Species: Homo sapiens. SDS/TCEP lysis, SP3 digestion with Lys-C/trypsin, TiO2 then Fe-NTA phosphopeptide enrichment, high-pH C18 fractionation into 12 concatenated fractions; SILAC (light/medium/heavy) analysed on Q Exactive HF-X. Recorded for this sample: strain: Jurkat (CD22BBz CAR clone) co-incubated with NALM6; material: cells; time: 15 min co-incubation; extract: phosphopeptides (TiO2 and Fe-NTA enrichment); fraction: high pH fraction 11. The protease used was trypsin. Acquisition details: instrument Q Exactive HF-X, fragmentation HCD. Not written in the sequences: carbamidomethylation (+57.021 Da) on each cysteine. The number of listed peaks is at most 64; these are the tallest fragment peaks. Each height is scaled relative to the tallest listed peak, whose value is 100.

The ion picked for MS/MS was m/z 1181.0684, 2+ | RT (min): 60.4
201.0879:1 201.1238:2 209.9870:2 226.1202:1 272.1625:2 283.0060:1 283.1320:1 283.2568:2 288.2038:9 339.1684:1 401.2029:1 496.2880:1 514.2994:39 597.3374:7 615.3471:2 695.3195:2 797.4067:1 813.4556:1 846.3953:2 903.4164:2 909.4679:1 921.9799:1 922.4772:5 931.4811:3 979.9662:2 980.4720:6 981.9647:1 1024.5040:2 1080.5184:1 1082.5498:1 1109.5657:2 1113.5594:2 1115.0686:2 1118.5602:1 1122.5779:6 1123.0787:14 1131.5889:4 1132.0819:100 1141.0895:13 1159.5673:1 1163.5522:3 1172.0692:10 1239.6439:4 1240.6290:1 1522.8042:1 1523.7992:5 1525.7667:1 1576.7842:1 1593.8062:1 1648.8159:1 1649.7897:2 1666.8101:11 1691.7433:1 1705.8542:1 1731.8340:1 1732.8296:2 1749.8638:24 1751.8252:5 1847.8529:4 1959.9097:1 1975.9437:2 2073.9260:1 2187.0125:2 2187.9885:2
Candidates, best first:
#1 GSVVNVNPTNTRPQSDT[Phospho]PEIR (fairly high)
PTMs: phosphorylation on T17; Formula: C94H158N31O38P; Monoisotopic mass: 2360.1122 Da; Explained intensity: 68%; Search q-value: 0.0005; Source protein: Mitogen-activated protein kinase kinase kinase kinase 4 (MAP4K4, O95819); Location: 899-919; Protein's organism: Homo sapiens; Neutral mass: 2360.122 Da; Order not shown by the fragments: G1-V6, P8-R12, P13-D16, P18-E19
What each peak is:
201.0879 1 unknown
201.1238 2 unknown
209.9870 2 unknown
226.1202 1 b3-H2O
272.1625 2 unknown
283.0060 1 unknown
283.1320 1 unknown
283.2568 2 unknown
288.2038 9 y2
339.1684 1 unknown
401.2029 1 unknown
496.2880 1 y4-H2O
514.2994 39 y4
597.3374 7 y5-H3PO4
615.3471 2 unknown
695.3195 2 y5
797.4067 1 y14-H3PO4 2+
813.4556 1 unknown
846.3953 2 y14 2+
903.4164 2 y15 2+
909.4679 1 unknown
921.9799 1 unknown
922.4772 5 unknown
931.4811 3 unknown
979.9662 2 unknown
980.4720 6 unknown
981.9647 1 unknown
1024.5040 2 y9-H3PO4
1080.5184 1 unknown
1082.5498 1 unknown
1109.5657 2 unknown
1113.5594 2 unknown
1115.0686 2 unknown
1118.5602 1 unknown
1122.5779 6 unknown
1123.0787 14 unknown
1131.5889 4 unknown
1132.0819 100 parent-H3PO4 2+
1141.0895 13 unknown
1159.5673 1 unknown
1163.5522 3 unknown
1172.0692 10 parent-H2O 2+
1239.6439 4 b12
1240.6290 1 unknown
1522.8042 1 unknown
1523.7992 5 unknown
1525.7667 1 unknown
1576.7842 1 unknown
1593.8062 1 y14-H3PO4
1648.8159 1 b16-H2O
1649.7897 2 b16-NH3
1666.8101 11 b16
1691.7433 1 unknown
1705.8542 1 unknown
1731.8340 1 unknown
1732.8296 2 unknown
1749.8638 24 b17-H3PO4
1751.8252 5 unknown
1847.8529 4 b17
1959.9097 1 unknown
1975.9437 2 b19-H3PO4
2073.9260 1 b19
2187.0125 2 b20
2187.9885 2 unknown